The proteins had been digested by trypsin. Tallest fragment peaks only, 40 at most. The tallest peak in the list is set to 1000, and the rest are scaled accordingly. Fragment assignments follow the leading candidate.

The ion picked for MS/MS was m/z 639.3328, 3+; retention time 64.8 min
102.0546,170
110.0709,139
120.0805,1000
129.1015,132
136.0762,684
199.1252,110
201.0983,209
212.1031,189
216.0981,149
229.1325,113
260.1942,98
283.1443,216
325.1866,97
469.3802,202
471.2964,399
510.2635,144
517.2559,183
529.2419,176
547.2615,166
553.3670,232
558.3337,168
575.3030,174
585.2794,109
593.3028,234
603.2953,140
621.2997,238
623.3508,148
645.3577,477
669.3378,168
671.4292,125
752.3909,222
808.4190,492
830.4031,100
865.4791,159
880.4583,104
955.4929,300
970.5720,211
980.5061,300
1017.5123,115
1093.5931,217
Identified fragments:
260.1942  y2 +LK
471.2964  y4 +PN
558.3337  y5 +S
645.3577  y6 +S
808.4190  y7 +Y
955.4929  y8 +F
129.1015  y1-H2O
830.4031  b8-H2O
212.1031  int PN
216.0981  int SQ
325.1866  int PNL
102.0546  immonium E
120.0805  immonium F
136.0762  immonium Y
Best candidate: AESQVFSVLFYSSPNLK
Reliability: 0.90
Precursor mass error: +2.0 ppm
Matched intensity: 49%
Precursor neutral mass: 1914.977 Da
Order taken from the database: A1-L9, P14-N15, L16-K17